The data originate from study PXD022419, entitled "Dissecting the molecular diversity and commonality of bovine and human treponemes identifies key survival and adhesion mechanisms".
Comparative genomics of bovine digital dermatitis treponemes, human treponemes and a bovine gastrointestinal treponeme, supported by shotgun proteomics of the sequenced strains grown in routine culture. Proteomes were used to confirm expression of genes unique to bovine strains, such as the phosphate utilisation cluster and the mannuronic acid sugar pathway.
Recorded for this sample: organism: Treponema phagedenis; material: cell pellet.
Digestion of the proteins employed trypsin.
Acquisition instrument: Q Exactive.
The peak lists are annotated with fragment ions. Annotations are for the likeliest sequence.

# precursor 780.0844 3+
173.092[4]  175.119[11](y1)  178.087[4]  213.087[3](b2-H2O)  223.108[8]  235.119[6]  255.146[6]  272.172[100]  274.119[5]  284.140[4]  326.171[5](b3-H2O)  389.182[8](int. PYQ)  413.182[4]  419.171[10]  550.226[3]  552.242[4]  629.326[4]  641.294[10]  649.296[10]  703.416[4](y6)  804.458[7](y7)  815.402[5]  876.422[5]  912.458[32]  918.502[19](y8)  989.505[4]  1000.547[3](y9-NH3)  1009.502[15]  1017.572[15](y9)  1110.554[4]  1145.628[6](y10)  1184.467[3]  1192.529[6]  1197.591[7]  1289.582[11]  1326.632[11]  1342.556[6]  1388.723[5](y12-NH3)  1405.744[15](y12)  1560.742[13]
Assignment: ETIIFTEVPYQVNTTNLVTR - 0.90
PTMs: none; Calculated monoisotopic mass: 2337.2216 Da; Error: +4.2 ppm; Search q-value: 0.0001; Source protein: DNA gyrase subunit A (gyrA, A0A0B7GWI4); Residues: 260-279; Neutral mass: 2337.231 Da; Order taken from the database: E1-V8, P9-Y10, T15-T19
Likely also present: YSWILNPHEEGVPWELDPR [z=3] - 272.172 -> y2; 629.326 -> y5; 815.402 -> y6; 912.458 -> y7; 1197.591 -> y10; 1326.632 -> y11; 1560.742 -> y13